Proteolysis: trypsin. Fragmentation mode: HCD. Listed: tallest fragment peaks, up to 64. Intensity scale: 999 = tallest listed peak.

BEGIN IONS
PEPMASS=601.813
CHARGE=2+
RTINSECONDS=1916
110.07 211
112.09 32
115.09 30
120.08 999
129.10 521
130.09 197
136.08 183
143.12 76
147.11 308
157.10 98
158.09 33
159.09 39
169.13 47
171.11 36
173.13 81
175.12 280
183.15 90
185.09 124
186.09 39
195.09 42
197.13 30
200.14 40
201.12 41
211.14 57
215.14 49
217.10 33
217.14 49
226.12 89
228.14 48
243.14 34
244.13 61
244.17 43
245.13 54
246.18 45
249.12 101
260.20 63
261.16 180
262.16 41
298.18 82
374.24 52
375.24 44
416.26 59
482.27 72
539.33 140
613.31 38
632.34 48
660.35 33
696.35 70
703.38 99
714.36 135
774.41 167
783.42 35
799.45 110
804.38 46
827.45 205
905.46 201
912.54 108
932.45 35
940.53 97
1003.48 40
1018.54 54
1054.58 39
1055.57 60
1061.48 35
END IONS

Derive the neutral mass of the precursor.
The m/z less the proton mass (1.00728), all multiplied by 2, is 1201.611 Da.

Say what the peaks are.
175.12 [y_1 +R], 416.26 [y_4 +VAA], 632.34 [y_6 +TD], 703.38 [y_7 +A], 774.41 [y_8 +A], 905.46 [y_9 +M], 1018.54 [y_10 +I], 185.09 [b_2 +SP], 298.18 [b_3 +I], 158.09 [y_1-NH3], 157.10 [a_2], 112.09 [imm R-NH3]

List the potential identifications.
SPIMAATDVAAR
Est. probability: 0.99
Other possibilities: none in contention
Probable second peptide in the scan: RIPDMTLINK/2 at m/z 600.84, with 147.11 [y_1], 261.16 [y_2], 374.24 [y_3], 482.27 [b_4], 613.31 [b_5], 714.36 [b_6], 827.45 [b_7], 940.53 [b_8], 1054.58 [b_9]